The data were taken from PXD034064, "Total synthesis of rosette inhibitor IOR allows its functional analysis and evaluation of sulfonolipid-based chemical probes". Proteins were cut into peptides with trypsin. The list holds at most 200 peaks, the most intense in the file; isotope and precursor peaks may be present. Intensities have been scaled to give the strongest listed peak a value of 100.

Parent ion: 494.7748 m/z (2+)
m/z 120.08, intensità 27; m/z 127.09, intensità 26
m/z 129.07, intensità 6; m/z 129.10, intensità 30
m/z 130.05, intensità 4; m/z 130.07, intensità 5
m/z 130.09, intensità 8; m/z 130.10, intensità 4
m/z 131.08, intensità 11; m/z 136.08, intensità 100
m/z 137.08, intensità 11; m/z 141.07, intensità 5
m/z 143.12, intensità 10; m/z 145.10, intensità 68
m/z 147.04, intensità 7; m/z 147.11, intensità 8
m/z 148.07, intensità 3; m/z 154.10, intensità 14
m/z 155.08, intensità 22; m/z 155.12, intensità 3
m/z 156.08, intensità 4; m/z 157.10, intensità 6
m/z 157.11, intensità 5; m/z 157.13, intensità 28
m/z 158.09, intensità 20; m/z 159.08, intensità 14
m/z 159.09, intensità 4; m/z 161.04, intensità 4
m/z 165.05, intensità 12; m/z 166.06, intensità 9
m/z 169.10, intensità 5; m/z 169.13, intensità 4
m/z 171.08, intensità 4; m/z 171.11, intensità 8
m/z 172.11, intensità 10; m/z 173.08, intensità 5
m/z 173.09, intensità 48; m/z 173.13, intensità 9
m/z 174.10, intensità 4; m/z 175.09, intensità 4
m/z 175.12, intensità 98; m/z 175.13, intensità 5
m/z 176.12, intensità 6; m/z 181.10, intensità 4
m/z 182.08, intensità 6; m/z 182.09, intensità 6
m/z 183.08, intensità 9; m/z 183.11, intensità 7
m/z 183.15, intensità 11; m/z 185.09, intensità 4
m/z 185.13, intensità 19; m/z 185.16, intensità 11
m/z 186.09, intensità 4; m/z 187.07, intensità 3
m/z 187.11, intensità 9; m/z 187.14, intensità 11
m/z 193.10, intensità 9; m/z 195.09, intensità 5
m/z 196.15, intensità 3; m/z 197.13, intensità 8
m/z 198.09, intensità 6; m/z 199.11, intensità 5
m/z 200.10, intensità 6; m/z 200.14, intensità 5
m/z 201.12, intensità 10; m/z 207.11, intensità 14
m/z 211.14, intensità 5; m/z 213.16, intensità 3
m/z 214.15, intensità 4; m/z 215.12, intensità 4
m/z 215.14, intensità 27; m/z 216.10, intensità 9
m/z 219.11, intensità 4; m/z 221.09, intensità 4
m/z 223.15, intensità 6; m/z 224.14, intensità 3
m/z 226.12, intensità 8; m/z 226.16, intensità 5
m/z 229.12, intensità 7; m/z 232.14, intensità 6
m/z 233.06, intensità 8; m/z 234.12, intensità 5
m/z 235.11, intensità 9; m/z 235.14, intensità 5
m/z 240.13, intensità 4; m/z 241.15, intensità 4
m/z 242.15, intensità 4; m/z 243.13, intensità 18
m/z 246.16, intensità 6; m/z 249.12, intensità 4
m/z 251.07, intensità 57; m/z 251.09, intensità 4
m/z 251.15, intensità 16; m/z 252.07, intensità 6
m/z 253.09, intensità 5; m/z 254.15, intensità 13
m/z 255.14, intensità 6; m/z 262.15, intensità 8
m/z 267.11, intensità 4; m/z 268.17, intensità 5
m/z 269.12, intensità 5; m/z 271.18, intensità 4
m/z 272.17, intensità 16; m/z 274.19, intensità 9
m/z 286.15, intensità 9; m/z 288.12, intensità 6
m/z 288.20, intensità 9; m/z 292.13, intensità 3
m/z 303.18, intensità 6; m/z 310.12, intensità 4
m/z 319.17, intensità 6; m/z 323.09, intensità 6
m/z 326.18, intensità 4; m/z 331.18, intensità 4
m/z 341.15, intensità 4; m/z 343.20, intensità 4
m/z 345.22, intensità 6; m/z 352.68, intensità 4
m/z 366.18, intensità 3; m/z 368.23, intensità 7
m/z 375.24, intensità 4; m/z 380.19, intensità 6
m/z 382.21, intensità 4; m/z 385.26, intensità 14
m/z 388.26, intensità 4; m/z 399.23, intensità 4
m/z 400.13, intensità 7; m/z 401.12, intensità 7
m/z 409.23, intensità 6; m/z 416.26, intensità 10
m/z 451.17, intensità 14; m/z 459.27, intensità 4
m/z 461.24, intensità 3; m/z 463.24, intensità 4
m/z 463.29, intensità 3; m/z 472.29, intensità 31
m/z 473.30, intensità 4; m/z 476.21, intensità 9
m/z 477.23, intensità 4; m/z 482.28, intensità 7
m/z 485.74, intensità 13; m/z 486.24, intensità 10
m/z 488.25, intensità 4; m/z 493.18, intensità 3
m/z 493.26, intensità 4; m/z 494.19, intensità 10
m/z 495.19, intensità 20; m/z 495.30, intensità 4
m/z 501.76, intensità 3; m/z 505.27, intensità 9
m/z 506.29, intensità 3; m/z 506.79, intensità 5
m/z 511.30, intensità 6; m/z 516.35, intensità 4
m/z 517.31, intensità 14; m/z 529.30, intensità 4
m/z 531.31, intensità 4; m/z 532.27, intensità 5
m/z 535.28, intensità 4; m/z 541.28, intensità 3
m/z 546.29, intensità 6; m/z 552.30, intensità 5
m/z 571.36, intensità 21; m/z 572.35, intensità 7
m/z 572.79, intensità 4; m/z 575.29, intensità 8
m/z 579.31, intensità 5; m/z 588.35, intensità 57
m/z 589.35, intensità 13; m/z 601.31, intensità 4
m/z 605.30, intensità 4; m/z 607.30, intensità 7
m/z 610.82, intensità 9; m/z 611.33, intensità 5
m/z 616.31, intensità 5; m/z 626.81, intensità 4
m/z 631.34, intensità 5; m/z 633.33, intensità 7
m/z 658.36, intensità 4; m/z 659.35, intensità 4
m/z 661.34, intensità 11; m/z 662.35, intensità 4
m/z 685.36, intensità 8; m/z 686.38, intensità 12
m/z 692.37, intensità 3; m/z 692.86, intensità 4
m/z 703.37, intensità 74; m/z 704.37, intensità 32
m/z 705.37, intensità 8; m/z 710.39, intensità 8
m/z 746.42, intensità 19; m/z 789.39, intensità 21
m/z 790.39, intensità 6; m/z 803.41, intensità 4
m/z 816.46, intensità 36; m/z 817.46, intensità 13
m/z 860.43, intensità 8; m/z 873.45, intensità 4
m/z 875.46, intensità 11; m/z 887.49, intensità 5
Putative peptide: TAIDATLQR
P(correct): 0.99
PTMs: none
Elemental formula: C41H73N13O15
Calculated mass: 987.5349 Da
Precursor mass error: +0.1 ppm
Intensity explained: 27%
Cleavages seen: 8 of 8
Measured neutral mass: 987.535 Da
Order taken from the database: none
Explained peaks: 175.12 y1, 303.18 y2, 416.26 y3, 517.31 y4, 588.35 y5, 703.37 y6, 816.46 y7, 887.49 y8, 173.09 b2, 686.38 b7, 157.11 y1-H2O, 158.09 y1-NH3, 286.15 y2-NH3, 399.23 y3-NH3, 685.36 y6-H2O, 155.08 b2-H2O, 268.17 b3-H2O, 145.10 a2, 288.12 internal-DAT, 343.20 internal-TLQ, 174.10 b2 iso1, 176.12 y1 iso1, 589.35 y5 iso1, 817.46 y7 iso1